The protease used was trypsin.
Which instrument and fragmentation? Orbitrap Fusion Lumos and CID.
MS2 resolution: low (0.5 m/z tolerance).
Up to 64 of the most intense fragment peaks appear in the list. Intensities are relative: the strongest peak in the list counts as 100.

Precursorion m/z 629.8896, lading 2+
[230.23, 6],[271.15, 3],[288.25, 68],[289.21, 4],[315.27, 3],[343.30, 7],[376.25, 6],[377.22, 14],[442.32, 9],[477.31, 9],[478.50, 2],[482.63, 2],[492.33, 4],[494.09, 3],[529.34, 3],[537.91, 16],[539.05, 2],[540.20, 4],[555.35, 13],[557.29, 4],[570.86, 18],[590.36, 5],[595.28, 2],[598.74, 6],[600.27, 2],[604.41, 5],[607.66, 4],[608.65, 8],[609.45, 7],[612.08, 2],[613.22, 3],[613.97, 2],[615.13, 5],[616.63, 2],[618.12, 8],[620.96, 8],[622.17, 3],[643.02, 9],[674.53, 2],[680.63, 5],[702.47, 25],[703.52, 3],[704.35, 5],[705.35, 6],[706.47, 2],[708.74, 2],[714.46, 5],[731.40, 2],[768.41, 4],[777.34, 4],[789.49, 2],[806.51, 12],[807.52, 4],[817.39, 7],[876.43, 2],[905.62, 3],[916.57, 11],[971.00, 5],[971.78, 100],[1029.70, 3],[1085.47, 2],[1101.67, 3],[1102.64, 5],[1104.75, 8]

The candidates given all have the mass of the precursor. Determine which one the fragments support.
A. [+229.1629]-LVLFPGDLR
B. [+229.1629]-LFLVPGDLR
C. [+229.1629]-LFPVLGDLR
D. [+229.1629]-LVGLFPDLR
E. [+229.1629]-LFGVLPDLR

A, [+229.1629]-LVLFPGDLR. Compare the matched b and y ions: 11 for A, 7 for B, 5 for C, 7 for D and 5 for E.

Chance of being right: 99%
Peak assignments:
- y2, 288.25
- y5, 557.29
- y6, 704.35
- y7, 817.39
- y8, 916.57
- b1, 343.30
- b2, 442.32
- b3, 555.35
- b4, 702.47
- b7, 971.78
- y2-NH3, 271.15
- a1, 315.27
- a4, 674.53
- precursor-H2O++, 620.96
- b4 isotope, 703.52